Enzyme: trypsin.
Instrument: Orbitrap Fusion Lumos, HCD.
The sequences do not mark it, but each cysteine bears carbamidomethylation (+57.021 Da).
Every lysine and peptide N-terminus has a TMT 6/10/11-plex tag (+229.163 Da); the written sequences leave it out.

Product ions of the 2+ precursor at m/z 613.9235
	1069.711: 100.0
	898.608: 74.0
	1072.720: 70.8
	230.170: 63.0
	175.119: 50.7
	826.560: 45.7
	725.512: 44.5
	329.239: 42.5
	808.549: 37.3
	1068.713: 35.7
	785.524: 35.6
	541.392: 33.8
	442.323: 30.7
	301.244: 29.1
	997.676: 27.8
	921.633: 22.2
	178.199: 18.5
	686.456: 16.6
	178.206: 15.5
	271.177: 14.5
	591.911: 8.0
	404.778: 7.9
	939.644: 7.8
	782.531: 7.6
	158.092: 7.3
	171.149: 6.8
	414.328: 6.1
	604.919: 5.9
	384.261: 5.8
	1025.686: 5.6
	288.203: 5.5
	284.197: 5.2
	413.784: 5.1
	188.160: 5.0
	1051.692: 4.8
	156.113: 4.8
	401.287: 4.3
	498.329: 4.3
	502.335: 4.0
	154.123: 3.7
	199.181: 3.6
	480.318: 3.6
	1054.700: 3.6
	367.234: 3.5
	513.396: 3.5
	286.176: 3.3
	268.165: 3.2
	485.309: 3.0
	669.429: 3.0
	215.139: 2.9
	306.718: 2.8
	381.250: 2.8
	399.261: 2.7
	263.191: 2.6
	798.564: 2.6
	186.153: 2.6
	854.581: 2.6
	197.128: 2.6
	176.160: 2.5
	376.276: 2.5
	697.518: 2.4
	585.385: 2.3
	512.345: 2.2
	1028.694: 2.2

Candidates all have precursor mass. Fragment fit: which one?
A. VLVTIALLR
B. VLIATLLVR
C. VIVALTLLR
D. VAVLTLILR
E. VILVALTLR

Choice C, VIVALTLLR.

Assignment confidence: 0.99
What each peak is: 158.092 is y1-NH3; 175.119 is y1; 197.128 is int. LT-H2O; 215.139 is int. LT; 230.170 is intact tag; 268.165 is int. ALT-H2O; 271.177 is y2-NH3; 284.197 is int. IVA; 286.176 is int. ALT; 288.203 is y2; 301.244 is a1; 329.239 is b1; 384.261 is y3-NH3; 399.261 is int. ALTL; 401.287 is y3; 414.328 is a2; 442.323 is b2; 485.309 is y4-NH3; 502.335 is y4; 513.396 is a3; 541.392 is b3; 604.919 is p-H2O++; 669.429 is y6-NH3; 686.456 is y6; 697.518 is a5; 725.512 is b5; 785.524 is y7; 798.564 is a6; 808.549 is b6-H2O; 826.560 is b6; 898.608 is y8; 921.633 is b7-H2O; 939.644 is b7